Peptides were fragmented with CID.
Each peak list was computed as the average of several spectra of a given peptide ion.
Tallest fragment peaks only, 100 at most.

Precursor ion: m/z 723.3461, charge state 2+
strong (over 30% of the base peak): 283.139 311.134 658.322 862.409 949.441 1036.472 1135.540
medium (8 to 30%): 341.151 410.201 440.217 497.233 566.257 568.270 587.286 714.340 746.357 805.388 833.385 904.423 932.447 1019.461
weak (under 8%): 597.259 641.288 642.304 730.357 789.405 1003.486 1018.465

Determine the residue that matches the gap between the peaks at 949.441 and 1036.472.
The gap comes to 87.031. The residue that fits is serine (S), residue mass 87.032.

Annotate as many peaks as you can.
341.151: y3 +HAN
440.217: y4 +V
587.286: y5 +F
658.322: y6 +A
805.388: y7 +F
862.409: y8 +G
949.441: y9 +S
1036.472: y10 +S
1135.540: y11 +V
568.270: y11++
311.134: b2 +YF
410.201: b3 +V
497.233: b4 +S
641.288: b6 +SG
1018.465: y10-H2O
566.257: b5-H2O
283.139: a2

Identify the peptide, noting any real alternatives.
YFVSSGFAFVHAN
Match probability: 0.99
Other possibilities: none